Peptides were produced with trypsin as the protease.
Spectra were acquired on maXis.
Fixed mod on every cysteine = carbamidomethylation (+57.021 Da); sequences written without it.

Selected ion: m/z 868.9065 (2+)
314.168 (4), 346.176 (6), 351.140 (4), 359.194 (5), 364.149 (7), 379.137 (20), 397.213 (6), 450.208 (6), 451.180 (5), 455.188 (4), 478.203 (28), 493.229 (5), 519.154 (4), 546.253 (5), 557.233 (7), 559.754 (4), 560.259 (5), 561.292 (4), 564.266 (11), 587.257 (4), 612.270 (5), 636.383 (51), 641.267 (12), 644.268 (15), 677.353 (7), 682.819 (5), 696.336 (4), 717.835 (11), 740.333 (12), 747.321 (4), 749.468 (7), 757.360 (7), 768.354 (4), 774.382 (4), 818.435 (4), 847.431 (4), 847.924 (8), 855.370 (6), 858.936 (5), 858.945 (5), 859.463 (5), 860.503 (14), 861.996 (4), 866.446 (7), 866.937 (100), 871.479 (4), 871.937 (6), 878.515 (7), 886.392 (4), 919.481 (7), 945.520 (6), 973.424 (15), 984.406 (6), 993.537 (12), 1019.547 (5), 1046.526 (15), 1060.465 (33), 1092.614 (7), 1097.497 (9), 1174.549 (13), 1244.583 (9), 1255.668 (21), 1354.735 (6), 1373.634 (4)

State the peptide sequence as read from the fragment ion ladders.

A neutral mass of 1735.798 Da follows from the precursor at m/z 868.9065 with charge 2+.

y series, C-terminal residue first, counted from water plus a proton (19.018):
y 397.213: +378.195 = a gap, left open
y 557.233: +160.020 = C(+57.02)
y 644.268: +87.035 = S
y 757.360: +113.092 = L/I
y 886.392: +129.032 = E
y 973.424: +87.032 = S
y 1060.465: +87.041 = S
y 1244.583: +184.118 = a gap that could be A + L/I
y 1373.634: +129.051 = E
Whole peptide (MH+) minus the last y ion: 363.17 = a gap, left open

Take a proton (1.007) as the start and read the b series from the N-terminus:
b 493.229: +492.222 = a gap, left open
b 564.266: +71.037 = A
b 677.353: +113.087 = L/I

Putting the steps together: [gap 363.17]EALSSELSC[gap 378.195]. This is not a full sequence. Mass does not tell L from I, so L stands for either.

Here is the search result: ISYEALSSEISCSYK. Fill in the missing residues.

ISY accounts for the 363.17 gap (calc. 363.179).
SYK accounts for the 378.195 gap (calc. 378.190).
Its calculated mass is 1735.797 Da, and the precursor gives 1735.798.

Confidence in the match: 99%
Fragment ions:
314.17 → internal EAL
346.18 → b3-H2O
359.19 → internal ALSS
364.15 → internal YEA
397.21 → y3
451.18 → internal SYEA
493.23 → b4
546.25 → b5-H2O
557.23 → y4
564.27 → b5
644.27 → y5
677.35 → b6
740.33 → y6-NH3
757.36 → y6
886.39 → y7
973.42 → y8
1060.47 → y9
1244.58 → y11
1373.63 → y12